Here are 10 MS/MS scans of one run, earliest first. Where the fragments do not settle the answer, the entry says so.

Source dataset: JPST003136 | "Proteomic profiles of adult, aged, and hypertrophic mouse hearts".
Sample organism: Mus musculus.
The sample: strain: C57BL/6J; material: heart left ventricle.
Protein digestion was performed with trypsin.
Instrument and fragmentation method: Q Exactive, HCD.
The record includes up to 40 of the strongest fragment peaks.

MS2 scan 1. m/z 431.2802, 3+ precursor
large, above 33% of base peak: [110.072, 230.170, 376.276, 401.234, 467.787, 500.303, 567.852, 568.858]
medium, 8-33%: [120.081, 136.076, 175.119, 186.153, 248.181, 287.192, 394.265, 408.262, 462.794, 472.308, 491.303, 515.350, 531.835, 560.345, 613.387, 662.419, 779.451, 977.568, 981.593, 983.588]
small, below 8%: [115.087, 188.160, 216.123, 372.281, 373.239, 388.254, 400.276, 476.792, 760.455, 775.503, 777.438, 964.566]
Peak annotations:
376.276: y1 +K(tmt)
287.192: b1 +(tmt)-G
401.234: b2 +N
500.303: b3 +V
613.387: b4 +I
760.455: b5 +F
515.350: y2-NH3
662.419: y3-NH3
775.503: y4-NH3
388.254: y4-NH3^2+
373.239: a2
472.308: a3
120.081: immonium F
230.170: whole tag
Best hit: (tmt)-GNVIFRK(tmt) [secure]
Precursor mass error: +0.8 ppm; Taxon: Mus musculus; Peptide ends: one end was not made by the enzyme; Order not shown by the fragments: none

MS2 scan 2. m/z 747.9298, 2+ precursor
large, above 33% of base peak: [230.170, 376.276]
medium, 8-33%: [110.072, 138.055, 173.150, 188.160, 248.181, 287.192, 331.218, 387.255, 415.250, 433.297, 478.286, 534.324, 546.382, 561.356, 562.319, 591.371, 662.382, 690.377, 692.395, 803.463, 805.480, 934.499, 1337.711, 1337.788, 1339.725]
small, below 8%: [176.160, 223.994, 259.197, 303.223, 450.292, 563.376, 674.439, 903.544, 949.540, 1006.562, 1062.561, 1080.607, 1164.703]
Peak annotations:
376.276: y1 +K(tmt)
433.297: y2 +G
561.356: y3 +Q
692.395: y4 +M
805.480: y5 +L
1080.607: y7 +FQ
287.192: b1 +(tmt)-G
415.250: b2 +Q
562.319: b3 +F
690.377: b4 +Q
803.463: b5 +L
934.499: b6 +M
1062.561: b7 +Q
259.197: a1
387.255: a2
534.324: a3
662.382: a4
230.170: whole tag
Best hit: (tmt)-GQFQLMQGK(tmt) [secure]
Precursor mass error: +1.4 ppm; Taxon: Mus musculus; Peptide ends: one end was not made by the enzyme; Order not shown by the fragments: none

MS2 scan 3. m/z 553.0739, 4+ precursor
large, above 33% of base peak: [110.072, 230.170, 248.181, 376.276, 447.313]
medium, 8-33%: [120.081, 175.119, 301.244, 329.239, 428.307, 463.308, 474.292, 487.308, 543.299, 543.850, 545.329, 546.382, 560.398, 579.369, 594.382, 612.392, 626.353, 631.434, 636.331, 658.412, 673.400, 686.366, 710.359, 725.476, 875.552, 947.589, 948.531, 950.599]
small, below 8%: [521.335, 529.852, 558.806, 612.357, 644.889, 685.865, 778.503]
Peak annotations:
376.276: y1 +K(tmt)
558.806: b7^2+
120.081: immonium F
230.170: whole tag
Best hit: (tmt)-RNLC(cam)TLELFSVNRK(tmt) via the M+1 peak [uncertain]

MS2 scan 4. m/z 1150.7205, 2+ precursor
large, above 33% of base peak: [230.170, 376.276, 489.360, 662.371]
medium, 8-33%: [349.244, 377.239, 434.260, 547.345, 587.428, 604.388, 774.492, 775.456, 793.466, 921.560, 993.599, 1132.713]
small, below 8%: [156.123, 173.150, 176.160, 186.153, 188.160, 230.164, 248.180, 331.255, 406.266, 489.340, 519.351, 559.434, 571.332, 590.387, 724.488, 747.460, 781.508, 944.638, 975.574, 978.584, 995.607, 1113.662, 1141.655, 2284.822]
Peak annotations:
376.276: y1 +K(tmt)
489.360: y2 +L
944.638: y7
587.428: b1 +(tmt)-K(tmt)
724.488: b2 +H
781.508: b3 +G
1141.655: b6 +C(cam)TV
559.434: a1
1113.662: a6
230.170: whole tag
Best hit: (tmt)-K(tmt)HGC(cam)TVLTALGTILK(tmt) via the M+1 peak [secure]
Taxon: Mus musculus; Order not shown by the fragments: C4-V6, L7-T8, A9-I13

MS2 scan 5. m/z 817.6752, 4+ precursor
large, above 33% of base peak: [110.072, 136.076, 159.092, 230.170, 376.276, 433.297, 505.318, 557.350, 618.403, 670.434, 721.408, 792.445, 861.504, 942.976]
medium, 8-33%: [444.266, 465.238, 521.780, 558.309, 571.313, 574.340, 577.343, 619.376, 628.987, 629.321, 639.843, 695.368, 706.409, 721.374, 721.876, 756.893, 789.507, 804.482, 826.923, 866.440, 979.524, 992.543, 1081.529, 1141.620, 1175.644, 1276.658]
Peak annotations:
376.276: y1 +K(tmt)
505.318: y2 +E
618.403: y3 +L
804.482: y4 +W
861.504: y5 +G
992.543: y6 +M
558.309: b3 +(tmt)-QEA
695.368: b4 +H
465.238: b6^2+ +FS
521.780: b7^2+ +L
1141.620: b8 +V
571.313: b8^2+
639.843: b9^2+ +H
721.374: b10^2+ +Y
756.893: b11^2+ +A
942.976: b15^2+
628.987: b15^3+
1081.529: b17^2+ +YN
826.923: b13-H2O^2+
110.072: immonium H
136.076: immonium Y
159.092: immonium W
230.170: whole tag
629.321: b15^3+ isotope
721.876: b10^2+ isotope
Best hit: (tmt)-QEAHFSLVHYAGTVDYNIMGWLEK(tmt) via the M+1 peak [secure]
Taxon: Mus musculus; Order not shown by the fragments: Q1-A3, F5-S6, G12-D15, Y16-N17

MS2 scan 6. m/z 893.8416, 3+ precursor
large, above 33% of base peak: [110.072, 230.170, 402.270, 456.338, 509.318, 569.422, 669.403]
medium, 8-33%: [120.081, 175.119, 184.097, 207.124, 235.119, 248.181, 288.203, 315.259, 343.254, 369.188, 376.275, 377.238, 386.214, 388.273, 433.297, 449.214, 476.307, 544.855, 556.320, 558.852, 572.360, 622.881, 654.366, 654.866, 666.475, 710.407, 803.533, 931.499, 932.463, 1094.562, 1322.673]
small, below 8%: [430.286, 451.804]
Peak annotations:
175.119: y1 +R
386.214: y3 +PN
556.320: y5 +GL
669.403: y6 +L
931.499: y8 +FD
1094.562: y9 +Y
1322.673: y10 +K(succ)
343.254: b1 +(tmt)-L
456.338: b2 +I
569.422: b3 +L
666.475: b4 +P
803.533: b5 +H
402.270: b5^2+
451.804: b6^2+ +V
509.318: b7^2+ +D
558.852: b8^2+ +V
622.881: b9^2+ +Q
369.188: y3-NH3
315.259: a1
207.124: int PH-CO
235.119: int PH
449.214: int PHVD
110.072: immonium H
120.081: immonium F
230.170: whole tag
Best hit: (tmt)-LILPHVDVQLK(succ)YFDLGLPNR [probable]
Precursor mass error: +1.2 ppm; Taxon: Mus musculus; Order not shown by the fragments: F13-D14, G16-L17, P18-N19

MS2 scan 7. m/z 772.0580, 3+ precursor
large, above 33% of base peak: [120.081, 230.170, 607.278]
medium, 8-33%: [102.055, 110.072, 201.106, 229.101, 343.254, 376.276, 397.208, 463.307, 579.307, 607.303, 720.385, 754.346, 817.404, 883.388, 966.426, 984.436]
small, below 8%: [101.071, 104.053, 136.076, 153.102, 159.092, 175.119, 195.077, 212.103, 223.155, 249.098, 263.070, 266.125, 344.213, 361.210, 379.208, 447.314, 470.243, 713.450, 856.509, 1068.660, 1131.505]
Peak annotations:
175.119: y1 +R
344.213: b1 +(tmt)-N
817.404: b5
102.055: immonium E
104.053: immonium M
120.081: immonium F
230.170: whole tag
Best hit: (tmt)-NPNFDVC(cam)TLFMEVMLPR via the M+2 peak [outside chance]

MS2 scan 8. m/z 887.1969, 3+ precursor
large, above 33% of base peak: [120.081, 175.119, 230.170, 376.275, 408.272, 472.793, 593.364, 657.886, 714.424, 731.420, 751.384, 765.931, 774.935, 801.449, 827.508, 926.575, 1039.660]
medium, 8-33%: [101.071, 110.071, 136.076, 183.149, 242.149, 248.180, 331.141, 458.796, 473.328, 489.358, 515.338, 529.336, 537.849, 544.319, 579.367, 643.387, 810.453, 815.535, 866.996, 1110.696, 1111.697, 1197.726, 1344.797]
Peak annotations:
175.119: y1 +R
544.319: y5
643.387: y6 +V
714.424: y7 +A
827.508: y8 +L
926.575: y9 +V
1039.660: y10 +I
1110.696: y11 +A
1197.726: y12 +S
1344.797: y13 +F
801.449: y15^2+ +QE
815.535: b3 +(tmt)-K(tmt)LD
408.272: b3^2+
472.793: b4^2+ +E
529.336: b5^2+ +L
593.364: b6^2+ +Q
657.886: b7^2+ +E
731.420: b8^2+ +F
774.935: b9^2+ +S
810.453: b10^2+ +A
866.996: b11^2+ +I
765.931: b9-H2O^2+
242.149: int LQ
101.071: immonium Q
120.081: immonium F
230.170: whole tag
1111.697: y11 isotope
Best hit: (tmt)-K(tmt)LDELQEFSAIVLAVAGLQR via the M+1 peak [secure]
Taxon: Mus musculus; Order not shown by the fragments: K1-D3, A16-Q19

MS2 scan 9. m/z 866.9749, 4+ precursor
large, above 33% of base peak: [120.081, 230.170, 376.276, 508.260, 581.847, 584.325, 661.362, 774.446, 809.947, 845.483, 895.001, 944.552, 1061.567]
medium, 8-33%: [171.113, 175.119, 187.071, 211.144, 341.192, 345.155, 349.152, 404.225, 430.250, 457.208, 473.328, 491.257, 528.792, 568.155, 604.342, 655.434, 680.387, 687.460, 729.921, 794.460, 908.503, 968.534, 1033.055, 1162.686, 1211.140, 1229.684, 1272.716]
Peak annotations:
175.119: y1 +R
404.225: y4 +ASA
491.257: y5 +S
604.342: y6 +L
661.362: y7 +G
774.446: y8 +L
845.483: y9 +A
944.552: y10 +V
1229.684: y13 +GEV
508.260: b2 +(tmt)-YD
1162.686: b6
581.847: b6^2+
809.947: b10^2+
895.001: b12^2+ +IG
968.534: b13^2+ +F
1033.055: b14^2+ +E
1061.567: b15^2+ +G
1211.140: b18^2+ +IGE
171.113: int IG
187.071: int EG
457.208: int PPFD
655.434: int PSLK(tmt)
120.081: immonium F
230.170: whole tag
Best hit: (tmt)-YDPSLK(tmt)PPFDIGFEGIGEVVALGLSASAR via the M+1 peak [secure]
Taxon: Mus musculus; Order not shown by the fragments: Y1-D2, P3-K6, P7-D10, I11-G12, G17-E18, A26-A28

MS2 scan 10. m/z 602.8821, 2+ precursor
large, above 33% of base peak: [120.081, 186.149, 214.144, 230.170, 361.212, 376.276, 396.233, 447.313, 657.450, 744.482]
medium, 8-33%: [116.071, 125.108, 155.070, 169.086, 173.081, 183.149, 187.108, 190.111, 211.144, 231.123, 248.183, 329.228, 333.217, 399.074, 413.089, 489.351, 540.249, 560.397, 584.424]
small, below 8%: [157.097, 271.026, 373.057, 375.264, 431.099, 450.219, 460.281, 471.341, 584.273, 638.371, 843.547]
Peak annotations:
376.276: y1 +K(tmt)
489.351: y2 +L
560.397: y3 +A
843.547: y6 +PSV
361.212: b1 +(tmt)-M
333.217: a1
230.170: whole tag
Best hit: (tmt)-MPSVALK(tmt) via the M+1 peak [probable]
Taxon: Mus musculus; Order not shown by the fragments: P2-V4